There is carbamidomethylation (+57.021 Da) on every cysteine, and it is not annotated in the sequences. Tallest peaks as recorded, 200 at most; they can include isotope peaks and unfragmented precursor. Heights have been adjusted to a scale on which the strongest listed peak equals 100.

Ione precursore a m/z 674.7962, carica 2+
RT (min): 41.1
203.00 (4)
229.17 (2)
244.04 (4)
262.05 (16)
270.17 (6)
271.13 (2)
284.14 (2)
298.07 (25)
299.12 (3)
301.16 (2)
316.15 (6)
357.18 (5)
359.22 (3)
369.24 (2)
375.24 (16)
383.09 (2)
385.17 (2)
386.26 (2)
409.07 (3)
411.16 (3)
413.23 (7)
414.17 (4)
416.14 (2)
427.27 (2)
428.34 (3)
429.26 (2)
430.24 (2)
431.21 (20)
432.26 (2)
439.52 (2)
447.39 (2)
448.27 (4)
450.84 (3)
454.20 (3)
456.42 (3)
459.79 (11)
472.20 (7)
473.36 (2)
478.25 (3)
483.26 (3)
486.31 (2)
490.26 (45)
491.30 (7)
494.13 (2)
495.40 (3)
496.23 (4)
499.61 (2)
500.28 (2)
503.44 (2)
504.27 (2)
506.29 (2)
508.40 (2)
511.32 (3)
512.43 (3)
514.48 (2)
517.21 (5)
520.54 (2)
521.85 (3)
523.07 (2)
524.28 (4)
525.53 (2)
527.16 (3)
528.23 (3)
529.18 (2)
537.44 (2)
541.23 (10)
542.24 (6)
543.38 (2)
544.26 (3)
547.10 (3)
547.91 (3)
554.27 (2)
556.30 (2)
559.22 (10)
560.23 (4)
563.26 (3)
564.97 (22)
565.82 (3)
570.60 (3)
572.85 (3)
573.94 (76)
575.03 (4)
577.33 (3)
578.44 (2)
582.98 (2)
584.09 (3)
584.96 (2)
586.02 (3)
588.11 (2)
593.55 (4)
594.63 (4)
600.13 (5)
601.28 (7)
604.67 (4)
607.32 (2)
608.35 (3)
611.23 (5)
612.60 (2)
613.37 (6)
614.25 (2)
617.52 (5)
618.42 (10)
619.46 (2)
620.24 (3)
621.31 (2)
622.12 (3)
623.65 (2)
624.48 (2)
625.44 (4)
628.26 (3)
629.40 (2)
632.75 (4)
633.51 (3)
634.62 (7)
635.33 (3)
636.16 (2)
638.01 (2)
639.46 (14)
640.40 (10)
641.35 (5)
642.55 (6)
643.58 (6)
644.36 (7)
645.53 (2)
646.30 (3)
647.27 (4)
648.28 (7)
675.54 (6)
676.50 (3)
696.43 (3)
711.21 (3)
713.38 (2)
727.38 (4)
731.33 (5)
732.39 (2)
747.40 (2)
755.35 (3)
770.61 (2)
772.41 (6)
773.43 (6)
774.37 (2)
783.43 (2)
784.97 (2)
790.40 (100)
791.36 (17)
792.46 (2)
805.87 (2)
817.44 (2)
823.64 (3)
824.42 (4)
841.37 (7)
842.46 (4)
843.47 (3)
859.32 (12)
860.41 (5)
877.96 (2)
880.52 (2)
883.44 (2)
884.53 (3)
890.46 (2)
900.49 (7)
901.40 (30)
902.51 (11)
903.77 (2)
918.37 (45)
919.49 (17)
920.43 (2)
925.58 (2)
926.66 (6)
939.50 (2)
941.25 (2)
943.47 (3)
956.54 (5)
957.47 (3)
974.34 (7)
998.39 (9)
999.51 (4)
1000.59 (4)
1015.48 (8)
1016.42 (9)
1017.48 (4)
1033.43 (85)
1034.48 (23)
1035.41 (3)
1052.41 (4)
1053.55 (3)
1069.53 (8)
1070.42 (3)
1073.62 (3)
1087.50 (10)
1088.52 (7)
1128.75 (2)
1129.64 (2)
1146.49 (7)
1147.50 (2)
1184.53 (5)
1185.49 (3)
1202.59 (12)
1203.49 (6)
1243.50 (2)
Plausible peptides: {"DSLDQN[Deamidated]GQDLDK": "very likely"}
Modifications: deamidation on N6; Chemical formula: C53H85N15O26; Calculated monoisotopic mass: 1347.5790 Da; Explained intensity: 60%; Cleavages seen: 9 of 11; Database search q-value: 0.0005; Taxon: Mesomycoplasma hyopneumoniae; Neutral mass: 1347.578 Da; Order taken from the database: D1-S2, N6-G7
Peak identities:
- b2, 203.00
- y2, 262.05
- b3-H2O, 298.07
- b3, 316.15
- y3-H2O, 357.18
- y3, 375.24
- b4-H2O, 413.23
- b4, 431.21
- b4 isotope, 432.26
- y8++, 459.79
- y4, 490.26
- y4 isotope, 491.30
- b5-H2O, 541.23
- b5, 559.22
- b5 isotope, 560.23
- y10-H2O++, 564.97
- y10++, 573.94
- y5-NH3, 601.28
- y5, 618.42
- y5 isotope, 619.46
- b7, 731.33
- b7 isotope, 732.39
- y7-H2O, 772.41
- y7, 790.40
- y7 isotope, 791.36
- b8-H2O, 841.37
- b8-H2O isotope, 842.46
- b8, 859.32
- b8 isotope, 860.41
- y8-NH3, 901.40
- y8-NH3 isotope, 902.51
- y8, 918.37
- y8 isotope, 919.49
- b9, 974.34
- y9-H2O, 1015.48
- y9-NH3, 1016.42
- y9-NH3 isotope, 1017.48
- y9, 1033.43
- y9 isotope, 1034.48
- b10, 1087.50
- b10 isotope, 1088.52
- y10, 1146.49
- y10 isotope, 1147.50
- b11-H2O, 1184.53
- b11, 1202.59
- b11 isotope, 1203.49

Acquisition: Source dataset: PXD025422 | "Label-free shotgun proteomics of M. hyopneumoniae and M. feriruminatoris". Species in the dataset: Mesomycoplasma hyopneumoniae 232 and Mycoplasma feriruminatoris. Sample conditions: strain: 232; material: cells; medium: Hayflick medium without glucose with 0.5% sodium pyruvate; time: 48 h growth. Cleavage enzyme: trypsin. Measured on LTQ Orbitrap Velos (CID). Expect fragment mass errors of up to 0.5 m/z.